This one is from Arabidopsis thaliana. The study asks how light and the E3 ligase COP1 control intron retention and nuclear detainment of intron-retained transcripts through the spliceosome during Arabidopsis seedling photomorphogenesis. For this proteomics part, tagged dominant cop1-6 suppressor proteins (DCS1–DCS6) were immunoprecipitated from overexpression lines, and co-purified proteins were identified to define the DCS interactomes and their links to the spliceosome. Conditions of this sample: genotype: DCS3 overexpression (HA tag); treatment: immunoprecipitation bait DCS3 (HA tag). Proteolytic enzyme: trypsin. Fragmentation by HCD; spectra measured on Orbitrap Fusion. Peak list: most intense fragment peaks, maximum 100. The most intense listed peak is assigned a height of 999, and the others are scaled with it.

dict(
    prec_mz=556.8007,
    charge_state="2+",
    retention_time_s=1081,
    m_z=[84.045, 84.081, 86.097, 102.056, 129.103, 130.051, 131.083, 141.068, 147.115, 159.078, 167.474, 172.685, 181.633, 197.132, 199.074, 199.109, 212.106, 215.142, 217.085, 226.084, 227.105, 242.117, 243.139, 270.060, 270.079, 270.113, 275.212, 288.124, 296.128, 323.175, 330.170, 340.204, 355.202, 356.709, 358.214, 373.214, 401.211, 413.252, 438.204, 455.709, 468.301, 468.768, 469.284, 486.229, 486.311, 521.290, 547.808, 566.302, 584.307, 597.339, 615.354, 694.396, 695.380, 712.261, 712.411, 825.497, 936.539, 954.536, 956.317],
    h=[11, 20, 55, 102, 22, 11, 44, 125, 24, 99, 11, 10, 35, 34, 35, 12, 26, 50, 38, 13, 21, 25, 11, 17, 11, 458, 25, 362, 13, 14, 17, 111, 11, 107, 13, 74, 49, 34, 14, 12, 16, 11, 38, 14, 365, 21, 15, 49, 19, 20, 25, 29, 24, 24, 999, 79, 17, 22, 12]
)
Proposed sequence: ASEIPEPNKK
Confidence: high
Runners-up: none found
Calculated mass: 1111.5873 Da | Error: -0.4 ppm | Explained intensity: 92% | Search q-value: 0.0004 | Stretches of unproven order: P7-N8
Ion assignments: 147.115 (y_1) | 275.212 (y_2) | 486.311 (y_4) | 615.354 (y_5) | 712.411 (y_6) | 356.709 (y_6++) | 825.497 (y_7) | 413.252 (y_7++) | 954.536 (y_8) | 521.290 (y_9++) | 159.078 (b_2) | 288.124 (b_3) | 401.211 (b_4) | 129.103 (y_1-H2O) | 468.301 (y_4-H2O) | 469.284 (y_4-NH3) | 694.396 (y_6-H2O) | 695.380 (y_6-NH3) | 936.539 (y_8-H2O) | 468.768 (y_8-H2O++) | 141.068 (b_2-H2O) | 270.113 (b_3-H2O) | 131.083 (a_2) | 373.214 (a_4) | 547.808 (p-H2O++) | 199.074 (int. SE-H2O) | 199.109 (int. PE-CO) | 212.106 (int. PN) | 215.142 (int. EI-CO) | 217.085 (int. SE) | 227.105 (int. PE) | 243.139 (int. EI) | 330.170 (int. SEI) | 340.204 (int. PNK) | 438.204 (int. PEPN) | 566.302 (int. PEPNK) | 84.045 (imm E-H2O) | 84.081 (imm K-NH3) | 86.097 (imm L/I) | 102.056 (imm E)